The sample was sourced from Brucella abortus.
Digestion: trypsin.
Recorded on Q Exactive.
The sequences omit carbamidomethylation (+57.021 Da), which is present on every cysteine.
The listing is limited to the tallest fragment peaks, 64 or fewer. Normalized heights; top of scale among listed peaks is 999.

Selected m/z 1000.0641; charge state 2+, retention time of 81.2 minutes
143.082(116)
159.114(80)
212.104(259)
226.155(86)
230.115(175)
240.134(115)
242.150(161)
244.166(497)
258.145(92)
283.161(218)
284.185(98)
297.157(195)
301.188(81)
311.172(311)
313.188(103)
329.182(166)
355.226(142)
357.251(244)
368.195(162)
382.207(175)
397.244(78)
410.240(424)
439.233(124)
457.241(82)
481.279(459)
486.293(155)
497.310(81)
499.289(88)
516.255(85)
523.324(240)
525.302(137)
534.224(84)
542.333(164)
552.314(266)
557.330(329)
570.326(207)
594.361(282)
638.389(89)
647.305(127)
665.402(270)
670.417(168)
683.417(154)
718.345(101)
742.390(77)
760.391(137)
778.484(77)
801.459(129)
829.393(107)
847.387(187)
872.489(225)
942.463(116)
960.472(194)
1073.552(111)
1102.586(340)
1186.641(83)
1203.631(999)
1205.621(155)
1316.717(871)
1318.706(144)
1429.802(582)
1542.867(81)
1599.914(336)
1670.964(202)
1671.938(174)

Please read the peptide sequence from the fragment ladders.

Precursor at m/z 1000.0641 and 2+, hence neutral mass 1998.114 Da.

The y series is read from the C-terminus and starts from water plus a proton (19.018):
y2 244.166: +225.148 = maybe K + P; order not shown
y3 357.251: +113.085 = L/I
y4 486.293: +129.042 = E
y5 557.330: +71.037 = A
y6 670.417: +113.087 = L/I
y7 801.459: +131.042 = M
y8 872.489: +71.030 = A
y10 1102.586: +230.097 = maybe E + T, or M + V; order not shown
y11 1203.631: +101.045 = T
y12 1316.717: +113.086 = L/I
y13 1429.802: +113.085 = L/I
y15 1599.914: +170.112 = maybe A + V, or G + L/I; order not shown
Final y -> MH+: 399.21 = residues not identified by this step

b series, N-terminal end first, starting from the mass of a proton (1.007):
b2 143.082: +142.075 = perhaps A + A
b3 230.115: +87.033 = S
b4 329.182: +99.067 = V
b 457.241: +128.059 = maybe Q, or A + G; order not shown
b 570.326: +113.085 = L/I
b 683.417: +113.091 = L/I

From b 329.182, y 1599.914 and the neutral mass: 71.03 = A
From b 457.241, y 1599.914 and the neutral mass: 57.03 = G

Partial sequence: <142.075>SVAGLLLT<230.097>AMLAEL<225.148>. Each L may be isoleucine.

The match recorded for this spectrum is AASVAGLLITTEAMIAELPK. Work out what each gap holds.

The gap of 142.075 is AA, calculated 142.074.
The gap of 230.097 is TE, calculated 230.090.
The gap of 225.148 is PK, calculated 225.148.
Peptide mass: 1998.107 Da (calculated).

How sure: firm, 99%
Interpreted peaks: 143.082 [b2], 212.104 [b3-H2O], 226.155 [y2-H2O], 230.115 [b3], 240.134 [int(ASV-H2O)], 242.150 [int(AGL)], 244.166 [y2], 258.145 [int(ASV)], 301.188 [a4], 311.172 [b4-H2O], 329.182 [b4], 357.251 [y3], 382.207 [b5-H2O], 439.233 [b6-H2O], 457.241 [b6], 486.293 [y4], 542.333 [a7], 552.314 [b7-H2O], 557.330 [y5], 570.326 [b7], 665.402 [b8-H2O], 670.417 [y6], 683.417 [b8], 778.484 [b9-H2O], 801.459 [y7], 872.489 [y8], 1102.586 [y10], 1203.631 [y11], 1316.717 [y12], 1429.802 [y13], 1599.914 [y15]